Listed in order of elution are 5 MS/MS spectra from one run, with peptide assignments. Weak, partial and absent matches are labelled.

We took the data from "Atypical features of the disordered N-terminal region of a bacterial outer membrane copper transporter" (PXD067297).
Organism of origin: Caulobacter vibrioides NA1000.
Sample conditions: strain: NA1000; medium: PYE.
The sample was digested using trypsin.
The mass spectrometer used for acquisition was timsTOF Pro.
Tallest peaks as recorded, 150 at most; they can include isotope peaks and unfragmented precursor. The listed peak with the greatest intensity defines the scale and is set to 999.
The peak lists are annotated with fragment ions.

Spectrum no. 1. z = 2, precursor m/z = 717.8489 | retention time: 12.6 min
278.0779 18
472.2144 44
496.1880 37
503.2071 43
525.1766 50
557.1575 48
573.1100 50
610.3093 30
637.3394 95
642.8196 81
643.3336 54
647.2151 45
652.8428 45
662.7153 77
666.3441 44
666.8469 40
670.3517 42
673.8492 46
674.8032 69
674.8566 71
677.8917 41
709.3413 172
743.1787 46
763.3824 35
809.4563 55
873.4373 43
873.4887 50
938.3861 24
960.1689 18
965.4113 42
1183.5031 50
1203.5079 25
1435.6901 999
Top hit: no peptide assigned

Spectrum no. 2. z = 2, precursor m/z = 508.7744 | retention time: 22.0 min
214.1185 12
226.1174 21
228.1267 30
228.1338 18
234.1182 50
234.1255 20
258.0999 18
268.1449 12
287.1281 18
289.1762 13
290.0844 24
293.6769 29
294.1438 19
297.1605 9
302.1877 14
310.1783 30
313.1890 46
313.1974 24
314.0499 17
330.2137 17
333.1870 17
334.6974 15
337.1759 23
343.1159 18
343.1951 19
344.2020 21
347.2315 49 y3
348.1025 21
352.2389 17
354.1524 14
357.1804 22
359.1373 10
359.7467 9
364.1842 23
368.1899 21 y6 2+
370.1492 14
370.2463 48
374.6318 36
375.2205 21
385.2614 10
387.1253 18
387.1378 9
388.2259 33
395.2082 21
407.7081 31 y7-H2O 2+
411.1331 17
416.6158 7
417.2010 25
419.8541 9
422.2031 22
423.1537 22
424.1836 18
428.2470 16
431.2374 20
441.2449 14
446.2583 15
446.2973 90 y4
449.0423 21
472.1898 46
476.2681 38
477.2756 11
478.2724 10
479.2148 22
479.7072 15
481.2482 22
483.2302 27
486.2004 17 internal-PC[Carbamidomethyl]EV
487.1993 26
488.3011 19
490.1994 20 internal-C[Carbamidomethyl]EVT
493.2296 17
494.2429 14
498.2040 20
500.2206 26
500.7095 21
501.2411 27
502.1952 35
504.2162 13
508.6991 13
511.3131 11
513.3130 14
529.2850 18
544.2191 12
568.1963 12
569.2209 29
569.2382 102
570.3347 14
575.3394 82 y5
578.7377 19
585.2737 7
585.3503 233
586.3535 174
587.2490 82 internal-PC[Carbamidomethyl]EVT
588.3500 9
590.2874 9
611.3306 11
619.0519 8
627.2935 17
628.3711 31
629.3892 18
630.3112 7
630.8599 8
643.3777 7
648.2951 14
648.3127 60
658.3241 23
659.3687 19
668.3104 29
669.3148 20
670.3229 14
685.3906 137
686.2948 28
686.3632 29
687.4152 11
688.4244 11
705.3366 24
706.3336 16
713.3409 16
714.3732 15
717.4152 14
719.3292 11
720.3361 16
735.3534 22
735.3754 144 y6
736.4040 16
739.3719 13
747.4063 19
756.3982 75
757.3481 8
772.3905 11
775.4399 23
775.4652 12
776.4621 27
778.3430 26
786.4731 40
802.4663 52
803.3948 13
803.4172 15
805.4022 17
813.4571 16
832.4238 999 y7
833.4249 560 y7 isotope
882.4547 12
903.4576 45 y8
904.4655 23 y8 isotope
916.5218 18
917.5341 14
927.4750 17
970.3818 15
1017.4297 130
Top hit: LAPC[Carbamidomethyl]EVTVK
Confidence in the match: 0.95
Modifications: carbamidomethylation on C4
Monoisotopic mass: 1015.5372 Da
Error: -2.9 ppm
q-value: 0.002
Taxon: Caulobacter vibrioides
Probable second peptide in the scan: VNVQVTVEK [z=2] - b2 (214.1185), b3 (313.1890), b4 (441.2449), y4 (476.2681), y7 (802.4663)

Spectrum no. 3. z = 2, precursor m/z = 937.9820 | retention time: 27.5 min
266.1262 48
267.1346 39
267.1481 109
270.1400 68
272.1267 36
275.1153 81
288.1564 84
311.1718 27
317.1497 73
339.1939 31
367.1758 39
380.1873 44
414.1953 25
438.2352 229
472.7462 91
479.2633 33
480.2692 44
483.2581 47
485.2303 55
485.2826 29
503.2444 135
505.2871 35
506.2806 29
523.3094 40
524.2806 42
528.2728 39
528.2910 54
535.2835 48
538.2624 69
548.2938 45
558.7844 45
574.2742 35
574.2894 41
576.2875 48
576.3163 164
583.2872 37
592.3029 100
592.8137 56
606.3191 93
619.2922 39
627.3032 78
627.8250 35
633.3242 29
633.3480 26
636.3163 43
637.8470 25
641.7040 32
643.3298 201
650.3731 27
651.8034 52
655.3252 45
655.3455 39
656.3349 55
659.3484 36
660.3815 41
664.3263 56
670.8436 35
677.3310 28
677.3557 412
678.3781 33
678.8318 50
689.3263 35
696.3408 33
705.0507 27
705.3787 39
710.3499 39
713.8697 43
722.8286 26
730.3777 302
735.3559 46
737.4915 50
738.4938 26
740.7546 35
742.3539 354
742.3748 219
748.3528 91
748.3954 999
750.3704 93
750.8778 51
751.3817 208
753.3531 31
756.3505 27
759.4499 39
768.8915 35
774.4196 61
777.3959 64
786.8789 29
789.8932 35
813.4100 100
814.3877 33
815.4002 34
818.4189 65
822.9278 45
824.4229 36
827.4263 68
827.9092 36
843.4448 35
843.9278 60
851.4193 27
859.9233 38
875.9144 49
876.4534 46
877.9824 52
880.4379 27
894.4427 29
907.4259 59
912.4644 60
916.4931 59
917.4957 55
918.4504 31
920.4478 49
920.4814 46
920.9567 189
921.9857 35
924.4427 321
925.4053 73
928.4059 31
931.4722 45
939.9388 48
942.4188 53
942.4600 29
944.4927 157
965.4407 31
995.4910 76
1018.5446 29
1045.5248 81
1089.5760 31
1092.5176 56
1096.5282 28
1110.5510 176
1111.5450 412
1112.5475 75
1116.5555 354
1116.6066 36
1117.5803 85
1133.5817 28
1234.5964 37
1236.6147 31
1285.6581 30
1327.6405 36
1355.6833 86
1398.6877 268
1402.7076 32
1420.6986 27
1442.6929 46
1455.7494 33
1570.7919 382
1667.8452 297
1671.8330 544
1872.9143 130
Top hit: none found

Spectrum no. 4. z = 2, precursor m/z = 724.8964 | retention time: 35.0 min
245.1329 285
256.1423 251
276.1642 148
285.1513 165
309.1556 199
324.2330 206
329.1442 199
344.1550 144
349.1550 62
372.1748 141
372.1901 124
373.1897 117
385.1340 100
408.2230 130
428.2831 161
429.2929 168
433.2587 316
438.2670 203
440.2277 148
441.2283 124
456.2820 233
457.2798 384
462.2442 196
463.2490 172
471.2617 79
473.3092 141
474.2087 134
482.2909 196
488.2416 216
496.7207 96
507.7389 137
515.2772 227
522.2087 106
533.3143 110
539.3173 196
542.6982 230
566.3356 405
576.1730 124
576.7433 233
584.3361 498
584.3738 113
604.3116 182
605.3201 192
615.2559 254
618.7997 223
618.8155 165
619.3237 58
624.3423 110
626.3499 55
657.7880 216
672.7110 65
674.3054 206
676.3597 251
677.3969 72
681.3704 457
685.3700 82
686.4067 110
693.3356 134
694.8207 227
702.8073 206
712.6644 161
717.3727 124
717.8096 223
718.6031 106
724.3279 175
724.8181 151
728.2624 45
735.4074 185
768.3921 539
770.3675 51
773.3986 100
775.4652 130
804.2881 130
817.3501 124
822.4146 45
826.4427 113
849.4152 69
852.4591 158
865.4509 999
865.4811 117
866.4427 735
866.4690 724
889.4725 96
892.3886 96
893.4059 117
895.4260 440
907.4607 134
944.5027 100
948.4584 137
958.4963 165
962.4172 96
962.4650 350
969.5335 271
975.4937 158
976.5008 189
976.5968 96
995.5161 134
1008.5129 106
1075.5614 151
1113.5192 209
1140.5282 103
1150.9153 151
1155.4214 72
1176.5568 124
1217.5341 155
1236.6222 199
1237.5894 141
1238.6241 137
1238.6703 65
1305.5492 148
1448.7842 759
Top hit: unassigned

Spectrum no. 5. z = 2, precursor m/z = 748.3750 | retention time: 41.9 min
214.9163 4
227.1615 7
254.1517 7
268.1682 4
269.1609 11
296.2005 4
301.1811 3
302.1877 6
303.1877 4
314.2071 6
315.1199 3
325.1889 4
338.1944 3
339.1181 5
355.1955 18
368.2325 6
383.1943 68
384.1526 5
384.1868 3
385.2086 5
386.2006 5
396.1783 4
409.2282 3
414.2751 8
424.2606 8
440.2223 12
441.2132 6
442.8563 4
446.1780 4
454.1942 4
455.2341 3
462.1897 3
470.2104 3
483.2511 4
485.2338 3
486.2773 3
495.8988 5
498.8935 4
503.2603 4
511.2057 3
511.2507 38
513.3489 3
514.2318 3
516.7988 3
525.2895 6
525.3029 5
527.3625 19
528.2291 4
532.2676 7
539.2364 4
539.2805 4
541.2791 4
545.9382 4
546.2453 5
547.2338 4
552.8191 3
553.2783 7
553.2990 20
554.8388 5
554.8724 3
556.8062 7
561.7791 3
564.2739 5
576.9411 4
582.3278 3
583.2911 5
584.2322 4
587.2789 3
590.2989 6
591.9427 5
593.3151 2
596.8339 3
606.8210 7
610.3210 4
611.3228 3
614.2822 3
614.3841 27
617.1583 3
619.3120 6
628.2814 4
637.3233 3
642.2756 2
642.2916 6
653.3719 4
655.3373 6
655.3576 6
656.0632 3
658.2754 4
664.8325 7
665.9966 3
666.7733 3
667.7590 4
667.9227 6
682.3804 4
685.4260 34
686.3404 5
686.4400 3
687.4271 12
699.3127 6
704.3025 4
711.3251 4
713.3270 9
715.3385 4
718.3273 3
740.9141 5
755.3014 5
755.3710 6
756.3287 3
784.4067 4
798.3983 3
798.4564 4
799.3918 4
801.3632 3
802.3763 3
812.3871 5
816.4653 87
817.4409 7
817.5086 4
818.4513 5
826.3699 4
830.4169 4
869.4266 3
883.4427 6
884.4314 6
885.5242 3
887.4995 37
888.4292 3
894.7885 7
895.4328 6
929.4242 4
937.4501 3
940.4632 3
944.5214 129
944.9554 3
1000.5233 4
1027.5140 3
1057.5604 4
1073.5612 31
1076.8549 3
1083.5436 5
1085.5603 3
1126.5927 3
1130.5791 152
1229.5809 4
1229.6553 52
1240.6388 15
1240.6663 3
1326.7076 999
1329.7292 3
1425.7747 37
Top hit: unassigned
Seems to contain ions of: AVPVGEGAMASLIGPK [z=2] - b6 (553.2990), b7 (610.3210), y6 (614.3841), y7 (685.4260), y8 (816.4653), y9 (887.4995), y10 (944.5214), y11 (1073.5612), b12 (1083.5436), y13 (1229.6553), y14 (1326.7076), y15 (1425.7747)